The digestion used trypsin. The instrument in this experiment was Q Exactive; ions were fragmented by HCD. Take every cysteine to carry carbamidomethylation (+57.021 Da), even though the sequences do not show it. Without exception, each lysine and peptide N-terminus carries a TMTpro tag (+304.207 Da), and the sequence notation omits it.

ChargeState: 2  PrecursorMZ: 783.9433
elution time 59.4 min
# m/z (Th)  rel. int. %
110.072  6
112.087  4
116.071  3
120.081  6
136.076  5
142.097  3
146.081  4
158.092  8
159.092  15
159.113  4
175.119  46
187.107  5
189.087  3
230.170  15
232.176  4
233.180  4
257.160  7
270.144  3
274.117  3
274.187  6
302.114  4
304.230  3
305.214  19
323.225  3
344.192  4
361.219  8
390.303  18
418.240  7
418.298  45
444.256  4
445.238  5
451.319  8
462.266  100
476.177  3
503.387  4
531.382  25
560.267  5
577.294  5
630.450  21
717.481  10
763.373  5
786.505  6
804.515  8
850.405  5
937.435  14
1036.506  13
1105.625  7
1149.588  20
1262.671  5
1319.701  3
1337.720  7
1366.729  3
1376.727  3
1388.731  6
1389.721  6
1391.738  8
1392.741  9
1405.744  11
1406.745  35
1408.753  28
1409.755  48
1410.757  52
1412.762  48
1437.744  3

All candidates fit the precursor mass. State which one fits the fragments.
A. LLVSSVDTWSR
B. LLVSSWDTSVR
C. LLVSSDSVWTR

B, LLVSSWDTSVR.

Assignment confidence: 99%
Ions assigned:
112.087  imm R-NH3
158.092  y1-NH3
159.092  imm W
159.113  int. VS-CO
175.119  y1
187.107  int. VS
189.087  int. TS
257.160  y2-NH3
274.117  int. SW
274.187  y2
302.114  int. WD
305.214  cleaved tag
344.192  y3-NH3
361.219  y3
390.303  a1
418.298  b1
444.256  y4-H2O
445.238  y4-NH3
462.266  y4
476.177  int. SSWD
503.387  a2
531.382  b2
560.267  y5-NH3
577.294  y5
630.450  b3
717.481  b4
763.373  y6
786.505  b5-H2O
804.515  b5
850.405  y7
937.435  y8
1036.506  y9
1105.625  b7
1149.588  y10